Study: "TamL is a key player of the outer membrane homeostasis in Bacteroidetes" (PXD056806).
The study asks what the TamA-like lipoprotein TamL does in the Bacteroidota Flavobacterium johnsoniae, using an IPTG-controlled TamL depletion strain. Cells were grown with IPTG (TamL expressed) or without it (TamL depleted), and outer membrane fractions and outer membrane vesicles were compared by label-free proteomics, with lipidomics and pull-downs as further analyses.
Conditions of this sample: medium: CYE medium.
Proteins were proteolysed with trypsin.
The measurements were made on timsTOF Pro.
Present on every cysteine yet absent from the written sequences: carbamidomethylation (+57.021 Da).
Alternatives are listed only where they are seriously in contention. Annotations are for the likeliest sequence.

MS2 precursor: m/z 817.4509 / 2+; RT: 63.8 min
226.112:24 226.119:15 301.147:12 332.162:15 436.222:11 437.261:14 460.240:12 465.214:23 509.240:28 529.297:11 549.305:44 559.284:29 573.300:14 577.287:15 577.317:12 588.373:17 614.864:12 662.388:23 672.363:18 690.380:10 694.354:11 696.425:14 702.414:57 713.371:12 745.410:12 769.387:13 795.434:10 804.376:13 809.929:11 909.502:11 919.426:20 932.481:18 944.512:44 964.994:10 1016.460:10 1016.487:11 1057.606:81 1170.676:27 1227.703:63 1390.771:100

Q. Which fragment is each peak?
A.
588.373 y5
702.414 y6 +N
944.512 y8 +NQ
1057.606 y9 +L
529.297 y9++
1170.676 y10 +I
1227.703 y11 +G
1390.771 y12 +Y
745.410 y13++ +V
577.287 b6
690.380 b7 +L
932.481 b9 +NQ
226.119 b3-H2O
559.284 b6-H2O
672.363 b7-H2O
549.305 a6
662.388 a7

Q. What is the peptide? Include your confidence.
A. GSVYGILNQNQLVTK 0.99

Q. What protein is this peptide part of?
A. Dihydroorotase (SAMN05444388_105193, A0A1M5P0L5), residues 401 to 415.

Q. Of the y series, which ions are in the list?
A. y5, y6, y8, y9, y10, y11, y12 and y13.

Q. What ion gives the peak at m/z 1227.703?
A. The peak at m/z 1227.703 is the ion y11, which here means the last 11 residues (GILNQNQLVTK), charge 1+.

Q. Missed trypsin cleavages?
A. Count: 0.